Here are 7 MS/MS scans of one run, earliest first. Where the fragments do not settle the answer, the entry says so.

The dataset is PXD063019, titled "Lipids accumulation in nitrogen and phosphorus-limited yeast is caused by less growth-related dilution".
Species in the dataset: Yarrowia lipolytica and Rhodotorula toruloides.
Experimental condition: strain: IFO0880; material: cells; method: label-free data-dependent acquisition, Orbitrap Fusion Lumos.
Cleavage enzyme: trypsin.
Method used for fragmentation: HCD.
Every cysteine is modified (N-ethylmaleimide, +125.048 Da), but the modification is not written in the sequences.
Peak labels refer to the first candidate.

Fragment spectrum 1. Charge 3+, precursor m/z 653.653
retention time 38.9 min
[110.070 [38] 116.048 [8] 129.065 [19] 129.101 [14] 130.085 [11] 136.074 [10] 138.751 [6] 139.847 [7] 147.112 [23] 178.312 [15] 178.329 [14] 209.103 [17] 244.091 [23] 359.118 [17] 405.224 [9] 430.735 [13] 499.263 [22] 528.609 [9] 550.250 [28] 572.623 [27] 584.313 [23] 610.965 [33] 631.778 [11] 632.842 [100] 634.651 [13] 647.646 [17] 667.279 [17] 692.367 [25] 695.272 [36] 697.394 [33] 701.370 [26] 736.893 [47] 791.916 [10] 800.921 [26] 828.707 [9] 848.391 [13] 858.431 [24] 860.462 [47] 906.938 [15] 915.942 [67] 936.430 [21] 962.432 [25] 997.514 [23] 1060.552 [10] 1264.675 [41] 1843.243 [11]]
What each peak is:
y1 +K: 147.11
y5: 584.31
y6 +L: 697.39
y7 +Y: 860.46
y7^2: 430.74
y8 +H: 997.51
y8^2: 499.26
y11 +PAV: 1264.68
y11^2: 632.84
y12^2 +H: 701.37
y13^2 +A: 736.89
y14^2 +Q: 800.92
y15^2 +D: 858.43
y15^3: 572.62
y16^2 +D: 915.94
y16^3: 610.97
b2 +GA: 129.07
b3 +D: 244.09
b4 +D: 359.12
b7 +QAH: 695.27
b10 +PAV: 962.43
b11^2 +H: 550.25
b12^2 +Y: 631.78
b17^2: 906.94
y1-18: 129.10
y1-17: 130.09
y12-18^2: 692.37
y14-18^2: 791.92
b16-18^2: 848.39
a7: 667.28
precursor-18^3: 647.65
int(AH): 209.10
int(HPAV): 405.22
immonium H: 110.07
immonium Y: 136.07
Plausible peptides:
1. GADDQAHPAVHYLHNSVK | 99%
Matched intensity: 88%

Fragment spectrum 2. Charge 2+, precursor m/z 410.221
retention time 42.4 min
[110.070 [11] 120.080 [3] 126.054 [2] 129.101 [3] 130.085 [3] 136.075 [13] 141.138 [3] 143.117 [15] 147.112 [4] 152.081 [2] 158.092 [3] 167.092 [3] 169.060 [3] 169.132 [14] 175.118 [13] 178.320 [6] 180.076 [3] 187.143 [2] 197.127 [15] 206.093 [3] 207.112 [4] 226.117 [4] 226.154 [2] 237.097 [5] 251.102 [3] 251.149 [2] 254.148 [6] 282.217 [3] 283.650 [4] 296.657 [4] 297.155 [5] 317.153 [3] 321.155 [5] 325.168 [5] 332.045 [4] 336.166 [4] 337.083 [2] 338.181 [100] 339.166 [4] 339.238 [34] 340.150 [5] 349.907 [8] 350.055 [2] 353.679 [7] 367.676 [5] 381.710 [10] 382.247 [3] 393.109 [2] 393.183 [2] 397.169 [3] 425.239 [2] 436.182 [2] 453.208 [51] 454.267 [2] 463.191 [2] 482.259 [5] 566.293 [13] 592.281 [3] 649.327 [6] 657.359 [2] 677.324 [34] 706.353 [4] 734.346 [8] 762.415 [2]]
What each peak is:
y1 +R: 175.12
y2 +Y: 338.18
y3 +D: 453.21
y4 +I: 566.29
y4^2: 283.65
y5 +T[Dehydrated]: 649.33
y5^2: 325.17
y6 +L: 762.42
y6^2: 381.71
b3 +GLT[Dehydrated]: 254.15
b5 +ID: 482.26
y1-17: 158.09
y2-17: 321.16
y3-17: 436.18
a2: 143.12
a3: 226.15
a5: 454.27
int(LT[Dehydrated]-28): 169.13
int(LT[Dehydrated]): 197.13
int(LT[Dehydrated]ID): 425.24
immonium Y: 136.08
Plausible peptides:
1. GLT[Dehydrated]IDYR | 90%
Matched intensity: 57%

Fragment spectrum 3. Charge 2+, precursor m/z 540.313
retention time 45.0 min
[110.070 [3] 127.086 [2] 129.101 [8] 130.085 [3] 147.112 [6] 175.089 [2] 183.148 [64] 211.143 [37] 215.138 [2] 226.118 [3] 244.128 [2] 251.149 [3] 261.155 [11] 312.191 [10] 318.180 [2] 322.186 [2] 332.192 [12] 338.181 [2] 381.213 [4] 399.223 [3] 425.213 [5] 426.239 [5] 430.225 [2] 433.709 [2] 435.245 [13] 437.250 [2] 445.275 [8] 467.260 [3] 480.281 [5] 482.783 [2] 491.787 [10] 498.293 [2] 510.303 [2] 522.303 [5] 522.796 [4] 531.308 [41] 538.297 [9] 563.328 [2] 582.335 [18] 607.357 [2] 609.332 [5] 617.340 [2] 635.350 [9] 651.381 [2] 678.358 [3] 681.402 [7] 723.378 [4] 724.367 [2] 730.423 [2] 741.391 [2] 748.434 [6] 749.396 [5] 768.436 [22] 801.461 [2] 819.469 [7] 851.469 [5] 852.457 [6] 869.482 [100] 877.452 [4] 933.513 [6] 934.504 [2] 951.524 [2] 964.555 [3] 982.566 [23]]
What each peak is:
y1 +K: 147.11
y2 +N: 261.16
y3 +A: 332.19
y4 +I: 445.28
y5 +H: 582.34
y6 +V: 681.40
y7 +S: 768.44
y8 +T: 869.48
y8^2: 435.25
y9 +L: 982.57
y9^2: 491.79
b2 +PL: 211.14
b3 +T: 312.19
b4 +S: 399.22
b5 +V: 498.29
b6 +H: 635.35
b6^2: 318.18
b7 +I: 748.43
b8 +A: 819.47
b9 +N: 933.51
b9^2: 467.26
y1-18: 129.10
y1-17: 130.09
y2-17: 244.13
y8-18: 851.47
y8-17: 852.46
y8-18^2: 426.24
y9-18: 964.56
y9-18^2: 482.78
b4-18: 381.21
b5-18: 480.28
b6-18: 617.34
b7-18: 730.42
b8-18: 801.46
a2: 183.15
a6: 607.36
precursor-18^2: 531.31
int(LT): 215.14
int(HI): 251.15
int(HIA): 322.19
int(TSVH): 425.21
int(SVHI): 437.25
immonium H: 110.07
Plausible peptides:
1. PLTSVHIANK | 99%
Matched intensity: 88%

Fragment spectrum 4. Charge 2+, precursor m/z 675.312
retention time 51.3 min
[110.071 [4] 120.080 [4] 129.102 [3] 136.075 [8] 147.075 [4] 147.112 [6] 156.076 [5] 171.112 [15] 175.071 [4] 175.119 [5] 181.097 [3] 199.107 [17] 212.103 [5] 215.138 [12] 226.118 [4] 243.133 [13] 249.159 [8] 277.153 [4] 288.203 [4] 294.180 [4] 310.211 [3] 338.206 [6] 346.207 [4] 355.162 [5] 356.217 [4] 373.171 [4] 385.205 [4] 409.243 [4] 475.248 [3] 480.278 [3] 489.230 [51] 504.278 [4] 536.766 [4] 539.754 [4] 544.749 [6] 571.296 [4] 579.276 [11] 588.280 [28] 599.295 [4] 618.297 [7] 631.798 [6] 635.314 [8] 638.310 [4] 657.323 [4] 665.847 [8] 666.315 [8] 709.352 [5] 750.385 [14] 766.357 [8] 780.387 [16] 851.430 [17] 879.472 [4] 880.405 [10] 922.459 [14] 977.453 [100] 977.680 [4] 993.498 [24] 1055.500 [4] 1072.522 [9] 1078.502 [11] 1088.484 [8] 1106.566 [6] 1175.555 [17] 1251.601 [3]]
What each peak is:
y1 +R: 175.12
y2 +L: 288.20
y4 +SE: 504.28
y5 +M: 635.31
y6 +M: 766.36
y7 +N: 880.41
y8 +P: 977.45
y8^2: 489.23
y9 +T: 1078.50
y9^2: 539.75
y10 +P: 1175.56
y10^2: 588.28
y11^2 +S: 631.80
b2 +SS: 175.07
b4 +PT: 373.17
y10-18^2: 579.28
b4-18: 355.16
a2: 147.08
int(PT-28): 171.11
int(PT-18): 181.10
int(PT): 199.11
int(PN): 212.10
int(EL-28): 215.14
int(EL): 243.13
Plausible peptides:
1. SSPTPNMMSELR | 99%
Matched intensity: 57%

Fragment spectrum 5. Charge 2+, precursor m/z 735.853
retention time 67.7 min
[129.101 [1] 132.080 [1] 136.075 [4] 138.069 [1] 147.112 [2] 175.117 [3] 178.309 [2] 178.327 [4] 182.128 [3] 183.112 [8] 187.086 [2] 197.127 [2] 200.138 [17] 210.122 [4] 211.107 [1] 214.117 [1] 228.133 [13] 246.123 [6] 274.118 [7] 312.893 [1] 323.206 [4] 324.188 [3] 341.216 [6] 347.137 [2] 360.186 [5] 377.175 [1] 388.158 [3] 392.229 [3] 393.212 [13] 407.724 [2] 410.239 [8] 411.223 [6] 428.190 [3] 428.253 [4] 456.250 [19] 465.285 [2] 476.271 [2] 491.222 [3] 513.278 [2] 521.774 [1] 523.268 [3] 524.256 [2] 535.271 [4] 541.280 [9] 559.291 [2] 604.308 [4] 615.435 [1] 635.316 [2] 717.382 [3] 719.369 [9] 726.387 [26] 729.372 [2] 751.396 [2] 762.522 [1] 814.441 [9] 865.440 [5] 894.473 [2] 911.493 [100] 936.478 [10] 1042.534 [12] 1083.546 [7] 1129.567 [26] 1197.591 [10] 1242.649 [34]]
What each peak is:
y1 +K: 147.11
y4 +TVE: 476.27
y6 +FQ: 751.40
y7 +N: 865.44
y8 +A: 936.48
y9 +F: 1083.55
y10 +N: 1197.59
b2 +SW: 274.12
b3 +N: 388.16
y1-18: 129.10
a2: 246.12
Plausible peptides:
1. SWNFANFQTVEK | 90%
Matched intensity: 12%

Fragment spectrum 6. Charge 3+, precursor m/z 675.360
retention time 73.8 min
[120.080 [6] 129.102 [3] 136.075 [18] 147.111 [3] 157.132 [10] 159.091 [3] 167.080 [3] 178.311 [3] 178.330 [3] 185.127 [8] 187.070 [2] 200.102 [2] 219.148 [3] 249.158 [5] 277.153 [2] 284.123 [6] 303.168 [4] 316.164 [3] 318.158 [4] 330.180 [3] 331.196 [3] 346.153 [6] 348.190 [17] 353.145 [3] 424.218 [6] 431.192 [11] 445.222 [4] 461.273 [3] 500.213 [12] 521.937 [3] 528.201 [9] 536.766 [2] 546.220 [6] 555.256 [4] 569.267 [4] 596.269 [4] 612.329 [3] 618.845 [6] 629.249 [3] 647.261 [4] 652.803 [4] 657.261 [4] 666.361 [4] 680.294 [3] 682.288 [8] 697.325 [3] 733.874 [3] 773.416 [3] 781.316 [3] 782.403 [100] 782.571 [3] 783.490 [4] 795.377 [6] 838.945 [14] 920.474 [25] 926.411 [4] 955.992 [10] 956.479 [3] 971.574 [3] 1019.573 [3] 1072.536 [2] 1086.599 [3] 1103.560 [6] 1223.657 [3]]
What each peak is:
y1 +K: 147.11
y7: 783.49
y9 +ST: 971.57
y10 +D: 1086.60
y11 +H: 1223.66
y11^2: 612.33
y14^2 +GGE: 733.87
y15^2 +P: 782.40
y16^2 +L: 838.95
y17^2 +Y: 920.47
y18^2 +A: 955.99
b2 +LA: 185.13
b3 +Y: 348.19
b4 +L: 461.27
y1-18: 129.10
b3-18: 330.18
a2: 157.13
int(GE): 187.07
int(YL-28): 249.16
int(YL): 277.15
immonium Y: 136.08
Plausible peptides:
1. LAYLPGGEHDSTPALELLK | 99%
Matched intensity: 56%

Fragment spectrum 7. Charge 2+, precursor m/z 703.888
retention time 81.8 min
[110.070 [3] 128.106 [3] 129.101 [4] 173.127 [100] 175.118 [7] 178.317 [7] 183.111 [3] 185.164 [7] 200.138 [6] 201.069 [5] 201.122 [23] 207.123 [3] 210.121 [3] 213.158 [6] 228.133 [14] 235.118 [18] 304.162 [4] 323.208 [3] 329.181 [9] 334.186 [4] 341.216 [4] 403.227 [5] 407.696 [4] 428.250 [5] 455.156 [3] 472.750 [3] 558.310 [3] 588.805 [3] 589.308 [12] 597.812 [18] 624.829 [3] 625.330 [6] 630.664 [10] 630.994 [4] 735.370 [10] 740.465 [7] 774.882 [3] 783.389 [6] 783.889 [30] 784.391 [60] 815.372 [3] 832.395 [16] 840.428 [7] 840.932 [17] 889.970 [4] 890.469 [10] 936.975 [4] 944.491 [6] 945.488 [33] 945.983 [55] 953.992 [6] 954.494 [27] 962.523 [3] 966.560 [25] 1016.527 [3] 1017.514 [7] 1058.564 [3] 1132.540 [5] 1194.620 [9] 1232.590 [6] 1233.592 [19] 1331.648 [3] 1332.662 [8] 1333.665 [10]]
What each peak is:
y1 +R: 175.12
y2 +E: 304.16
y6: 740.47
y8 +PE: 966.56
y9 +C: 1194.62
y9^2: 597.81
b2 +LV: 213.16
y9-18^2: 588.81
y9-17^2: 589.31
a2: 185.16
Plausible peptides:
1. LVCPEPILLER | 65%
2. other | 35%